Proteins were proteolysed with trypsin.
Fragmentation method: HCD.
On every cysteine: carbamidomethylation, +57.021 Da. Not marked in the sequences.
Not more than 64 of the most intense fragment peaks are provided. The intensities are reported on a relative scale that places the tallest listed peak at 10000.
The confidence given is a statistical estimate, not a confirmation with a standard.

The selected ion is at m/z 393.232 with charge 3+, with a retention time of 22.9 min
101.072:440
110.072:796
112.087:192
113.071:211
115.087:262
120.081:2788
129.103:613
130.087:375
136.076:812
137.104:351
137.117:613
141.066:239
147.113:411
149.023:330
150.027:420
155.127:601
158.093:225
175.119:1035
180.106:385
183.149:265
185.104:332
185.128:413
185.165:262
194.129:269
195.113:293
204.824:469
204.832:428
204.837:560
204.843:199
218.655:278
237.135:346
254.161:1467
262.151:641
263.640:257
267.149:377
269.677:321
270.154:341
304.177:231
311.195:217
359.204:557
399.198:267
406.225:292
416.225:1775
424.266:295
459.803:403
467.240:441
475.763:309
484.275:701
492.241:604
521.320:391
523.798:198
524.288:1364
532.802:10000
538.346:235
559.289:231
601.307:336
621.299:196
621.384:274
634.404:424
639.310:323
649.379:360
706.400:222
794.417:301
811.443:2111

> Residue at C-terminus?
Arginine (R)

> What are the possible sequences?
{"IPRPLGQGPSR": "99%"}

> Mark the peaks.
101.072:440 Imm-Q
110.072:796 n/a
112.087:192 Imm-R-NH3
113.071:211 n/a
115.087:262 n/a
120.081:2788 n/a
129.103:613 n/a
130.087:375 n/a
136.076:812 n/a
137.104:351 n/a
137.117:613 n/a
141.066:239 n/a
147.113:411 n/a
149.023:330 n/a
150.027:420 n/a
155.127:601 n/a
158.093:225 y1-NH3
175.119:1035 y1
180.106:385 y3²⁺
183.149:265 a2
185.104:332 n/a
185.128:413 n/a
185.165:262 n/a
194.129:269 n/a
195.113:293 n/a
204.824:469 n/a
204.832:428 n/a
204.837:560 n/a
204.843:199 n/a
218.655:278 n/a
237.135:346 n/a
254.161:1467 int(PR)
262.151:641 y2
263.640:257 y5-H2O²⁺
267.149:377 n/a
269.677:321 n/a
270.154:341 n/a
304.177:231 n/a
311.195:217 n/a
359.204:557 y3
399.198:267 y4-NH3
406.225:292 y8²⁺
416.225:1775 y4
424.266:295 int(RPLG)
459.803:403 n/a
467.240:441 n/a
475.763:309 y9-NH3²⁺
484.275:701 y9²⁺
492.241:604 n/a
521.320:391 int(PRPLG)
523.798:198 y10-H2O²⁺
524.288:1364 y10-NH3²⁺
532.802:10000 y10²⁺
538.346:235 n/a
559.289:231 n/a
601.307:336 y6
621.299:196 n/a
621.384:274 n/a
634.404:424 b6
639.310:323 n/a
649.379:360 int(PRPLGQ)
706.400:222 n/a
794.417:301 y8-NH3
811.443:2111 y8

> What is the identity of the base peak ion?
It is y10²⁺ at m/z 532.802: the last 10 residues (PRPLGQGPSR), charge 2+.

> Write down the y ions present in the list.
y1, y2, y3, y4, y6, y8, y9 and y10.

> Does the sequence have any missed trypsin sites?
No, none.

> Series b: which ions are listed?
b6.